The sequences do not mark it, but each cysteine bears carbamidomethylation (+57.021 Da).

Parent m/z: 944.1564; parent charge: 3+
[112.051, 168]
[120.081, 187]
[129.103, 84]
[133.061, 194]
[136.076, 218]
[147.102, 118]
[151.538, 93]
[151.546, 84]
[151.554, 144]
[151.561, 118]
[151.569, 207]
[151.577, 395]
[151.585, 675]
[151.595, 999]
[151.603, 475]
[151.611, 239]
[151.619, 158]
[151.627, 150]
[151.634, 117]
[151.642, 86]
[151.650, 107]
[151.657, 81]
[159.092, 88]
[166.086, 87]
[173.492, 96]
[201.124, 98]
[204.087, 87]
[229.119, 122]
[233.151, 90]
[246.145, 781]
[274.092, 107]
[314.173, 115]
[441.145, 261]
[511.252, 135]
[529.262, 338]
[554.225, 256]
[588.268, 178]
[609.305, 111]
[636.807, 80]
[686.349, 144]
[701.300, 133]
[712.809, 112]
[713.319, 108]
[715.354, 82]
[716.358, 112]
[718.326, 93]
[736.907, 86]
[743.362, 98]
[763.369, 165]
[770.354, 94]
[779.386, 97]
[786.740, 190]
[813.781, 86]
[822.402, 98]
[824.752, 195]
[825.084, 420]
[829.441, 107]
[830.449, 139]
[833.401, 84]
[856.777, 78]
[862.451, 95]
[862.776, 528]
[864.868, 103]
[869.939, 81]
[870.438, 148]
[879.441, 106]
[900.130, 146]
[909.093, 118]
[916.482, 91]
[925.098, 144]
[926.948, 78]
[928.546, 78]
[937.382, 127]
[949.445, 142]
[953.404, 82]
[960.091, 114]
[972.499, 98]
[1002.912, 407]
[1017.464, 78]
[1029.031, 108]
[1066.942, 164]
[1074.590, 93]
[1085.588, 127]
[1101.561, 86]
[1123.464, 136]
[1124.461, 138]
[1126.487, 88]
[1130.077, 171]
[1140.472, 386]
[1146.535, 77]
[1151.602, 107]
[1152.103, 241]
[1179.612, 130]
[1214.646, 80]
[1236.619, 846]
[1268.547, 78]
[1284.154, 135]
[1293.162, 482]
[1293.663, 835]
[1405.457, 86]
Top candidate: ELASQPDVDGFLVGGASLKPEFVDIIN, tentative
Ion assignments: imm(F) = 120.08, y1 = 133.06, y2-NH3 = 229.12, y2 = 246.15, b3 = 314.17, b5-H2O = 511.25, b5 = 529.26, b8-H2O = 822.40, y9 = 1074.59, y22++ = 1151.60, y22++ iso1 = 1152.10, b24++ = 1236.62, b25-H2O++ = 1284.15, b25++ = 1293.16, b25++ iso1 = 1293.66

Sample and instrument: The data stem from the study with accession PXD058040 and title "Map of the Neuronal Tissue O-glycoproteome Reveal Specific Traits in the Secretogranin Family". Derived from Homo sapiens. The sample: strain: SH-SY5Y; material: conditioned culture medium (secretome); genotype: wild type; medium: serum-free RPMI. Enzyme: trypsin. Peptides were fragmented with HCD and the spectra were recorded on Orbitrap Fusion.